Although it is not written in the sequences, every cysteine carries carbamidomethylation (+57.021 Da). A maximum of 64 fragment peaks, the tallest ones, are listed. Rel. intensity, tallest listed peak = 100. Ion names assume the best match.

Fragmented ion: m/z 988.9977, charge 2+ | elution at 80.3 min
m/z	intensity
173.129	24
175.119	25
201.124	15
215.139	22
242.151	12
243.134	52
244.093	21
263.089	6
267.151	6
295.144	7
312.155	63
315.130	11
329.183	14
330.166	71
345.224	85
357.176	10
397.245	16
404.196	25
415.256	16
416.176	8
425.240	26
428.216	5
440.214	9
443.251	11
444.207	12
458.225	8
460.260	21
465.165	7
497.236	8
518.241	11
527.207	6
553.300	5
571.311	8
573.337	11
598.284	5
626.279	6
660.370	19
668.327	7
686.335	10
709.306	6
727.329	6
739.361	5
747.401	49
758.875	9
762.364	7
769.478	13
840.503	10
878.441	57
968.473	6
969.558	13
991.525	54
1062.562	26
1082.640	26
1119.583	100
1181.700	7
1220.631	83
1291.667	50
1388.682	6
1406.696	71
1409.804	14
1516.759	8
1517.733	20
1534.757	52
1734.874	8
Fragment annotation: 173.13 is internal-SI-28, 175.12 is y1, 201.12 is internal-SI, 215.14 is a2, 242.15 is internal-IQ, 243.13 is b2, 244.09 is internal-QD, 312.16 is b3-18, 315.13 is internal-QDA, 329.18 is internal-SIQ, 330.17 is b3, 345.22 is y3, 357.18 is internal-IQD, 415.26 is a4, 416.18 is internal-QDAT, 425.24 is b4-18, 428.22 is internal-IQDA, 443.25 is b4, 444.21 is internal-SIQD, 458.23 is internal-ESIQ, 553.30 is b5-18, 571.31 is b5, 573.34 is y5, 660.37 is y6, 668.33 is b6-18, 686.34 is b6, 739.36 is b7-18, 747.40 is y7, 758.88 is y15-18^2, 878.44 is y8, 968.47 is b10-18, 991.53 is y9, 1062.56 is y10, 1119.58 is y11, 1220.63 is y12, 1291.67 is y13, 1388.68 is y14-18, 1406.70 is y14, 1534.76 is y15, 1734.87 is y17
Peptide call: LESIQDATGALMSSLDGLR [99%]
PTMs: none | Precursor error: -3.8 ppm | Intensity explained: 81% | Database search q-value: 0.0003 | Protein: Peroxisomal multifunctional enzyme type 2 (PSYICH_LOCUS8535, A0A9P0GF57)
Likely also present: FFSSVNNVLEAPVIWVR (2+), giving 295.14 is b2, 769.48 is y6, 969.56 is y8, 1082.64 is y9, 1181.70 is y10

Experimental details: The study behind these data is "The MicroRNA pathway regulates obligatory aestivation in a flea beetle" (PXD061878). Material from Psylliodes chrysocephalus was analysed. Sample conditions: material: whole body, adult females (pool of 4). The protease used was trypsin. Note that the data were acquired on Q Exactive with HCD fragmentation.